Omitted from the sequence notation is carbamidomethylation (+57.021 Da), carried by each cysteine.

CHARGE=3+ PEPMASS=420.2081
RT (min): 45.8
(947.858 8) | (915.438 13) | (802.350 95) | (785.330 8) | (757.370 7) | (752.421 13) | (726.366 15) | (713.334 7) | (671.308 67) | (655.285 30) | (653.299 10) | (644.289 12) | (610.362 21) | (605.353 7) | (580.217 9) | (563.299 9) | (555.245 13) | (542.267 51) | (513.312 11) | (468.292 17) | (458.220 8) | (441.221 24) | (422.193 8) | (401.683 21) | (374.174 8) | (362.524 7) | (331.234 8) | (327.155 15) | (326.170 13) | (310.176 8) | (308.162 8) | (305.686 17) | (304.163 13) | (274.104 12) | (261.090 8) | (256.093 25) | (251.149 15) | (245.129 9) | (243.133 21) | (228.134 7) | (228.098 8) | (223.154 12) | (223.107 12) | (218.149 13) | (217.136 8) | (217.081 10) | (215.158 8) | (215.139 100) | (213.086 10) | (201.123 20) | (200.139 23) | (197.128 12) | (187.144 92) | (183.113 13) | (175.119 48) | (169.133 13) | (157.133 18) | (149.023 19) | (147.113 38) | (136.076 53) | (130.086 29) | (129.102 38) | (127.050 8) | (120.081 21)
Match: LETLMETHER
Assignment confidence: very high, 99%
Not ruled out: none in contention
Mods: none
Elemental formula: C52H87N15O19S
Monoisotopic mass: 1257.6023 Da
Mass error: +0.1 ppm
Bonds covered: 8 of 9
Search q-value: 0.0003
From protein: 3-hydroxy-3-methylglutaryl-coenzyme A reductase (HMGCR, P04035)
Location: 481-490
Organism: Homo sapiens
Measured neutral mass: 1257.602 Da
Residues whose order the peaks leave open: L1-E2
Marked peaks: 175.119 y1+ | 215.139 a2+ | 243.133 b2+ | 304.163 y2+ | 326.170 b3-H2O+ | 327.155 y5-H2O++ | 374.174 int. LME | 401.683 y6++ | 441.221 y3+ | 458.220 y7++ | 542.267 y4+ | 653.299 y5-H2O+ | 671.308 y5+ | 785.330 y6-NH3+ | 802.350 y6+ | 915.438 y7+

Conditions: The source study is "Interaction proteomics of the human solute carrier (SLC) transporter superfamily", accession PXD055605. organism=Homo sapiens. Experimental condition: strain: HEK 293 Jump In T-REx; material: cells; genotype: overexpression of strep-HA-tagged SLC15A3; treatment: doxycycline induction; dose: 1 µg/mL doxycycline; time: 24 h induction; medium: high-glucose DMEM with 10% FBS; extract: StrepTactin affinity purification. Protease: trypsin. The measurements used Q Exactive as the mass spectrometer and HCD for fragmentation.